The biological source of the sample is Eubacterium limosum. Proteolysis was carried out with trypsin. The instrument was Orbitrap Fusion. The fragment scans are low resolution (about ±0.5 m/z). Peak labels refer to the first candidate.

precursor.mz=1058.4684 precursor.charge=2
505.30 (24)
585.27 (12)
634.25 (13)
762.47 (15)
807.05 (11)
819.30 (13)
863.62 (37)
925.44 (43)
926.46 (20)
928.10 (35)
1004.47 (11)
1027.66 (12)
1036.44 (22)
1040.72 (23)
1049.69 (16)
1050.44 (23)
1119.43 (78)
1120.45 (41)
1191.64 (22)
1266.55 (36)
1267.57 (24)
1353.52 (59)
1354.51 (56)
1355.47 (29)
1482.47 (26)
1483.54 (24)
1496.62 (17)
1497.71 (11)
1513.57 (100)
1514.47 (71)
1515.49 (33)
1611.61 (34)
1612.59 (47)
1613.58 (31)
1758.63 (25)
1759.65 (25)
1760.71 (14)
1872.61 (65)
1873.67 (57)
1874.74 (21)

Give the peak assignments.
505.30: y4, 634.25: y5, 762.47: y6, 925.44: y7, 1119.43: y9, 1266.55: y10, 1353.52: y11, 1513.57: y12, 1612.59: y13, 807.05: y13^2+, 863.62: y14^2+, 928.10: y15^2+, 1482.47: b12, 1611.61: b13, 1758.63: b14, 1872.61: b15, 1496.62: y12-NH3, 585.27: b5-H2O, 1036.44: b9-H2O, 1049.69: precursor-H2O^2+, 1050.44: precursor-NH3^2+, 926.46: y7 isotope, 1120.45: y9 isotope, 1267.57: y10 isotope, 1483.54: b12 isotope, 1497.71: y12-NH3 isotope, 1514.47: y12 isotope, 1613.58: y13 isotope, 1759.65: b14 isotope, 1873.67: b15 isotope

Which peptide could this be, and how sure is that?
TC[Carbamidomethyl]ELVC[Carbamidomethyl]SFGHYQEFNPK
Confidence in the match: 0.99

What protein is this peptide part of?
4Fe-4S ferredoxin (B2M23_16020, A0AAC9QWD8), residues 17 to 33; it is shared, with other genes numbering 1.

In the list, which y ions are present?
y4, y5, y6, y7, y9, y10, y11, y12, y13, y14 and y15.